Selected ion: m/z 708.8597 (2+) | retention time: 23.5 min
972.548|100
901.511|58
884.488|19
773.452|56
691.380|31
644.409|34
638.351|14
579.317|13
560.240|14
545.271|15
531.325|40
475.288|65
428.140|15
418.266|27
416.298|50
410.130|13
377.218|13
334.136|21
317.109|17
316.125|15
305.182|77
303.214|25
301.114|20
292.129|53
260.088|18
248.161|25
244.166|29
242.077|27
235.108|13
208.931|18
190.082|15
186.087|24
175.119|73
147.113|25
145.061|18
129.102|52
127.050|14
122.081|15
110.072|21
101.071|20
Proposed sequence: GSDGQAQEIDIKR
Certainty: very high, 99%
Competing matches: none in contention
Mass error: +3.1 ppm
Intensity explained: 53%
Bond coverage: 11 of 12
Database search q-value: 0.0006
Observed mass: 1415.705 Da
Ion assignments:
972.548 → y8
175.119 → y1
901.511 → y7
773.452 → y6
416.298 → y3
531.325 → y4
644.409 → y5
242.077 → b3-H2O
303.214 → y2
186.087 → internal-GQ
301.114 → internal-DGQ
101.071 → imm. Q
884.488 → y7-NH3
260.088 → b3
145.061 → b2
317.109 → b4
428.140 → b5-NH3
127.050 → b2-H2O
579.317 → y10²⁺

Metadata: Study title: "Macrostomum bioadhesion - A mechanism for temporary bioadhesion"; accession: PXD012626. Taxonomy: Macrostomum lignano. Sample details: strain: DV1. The protein sample was treated with trypsin for digestion. Spectra were acquired by HCD fragmentation; the instrument was Q Exactive.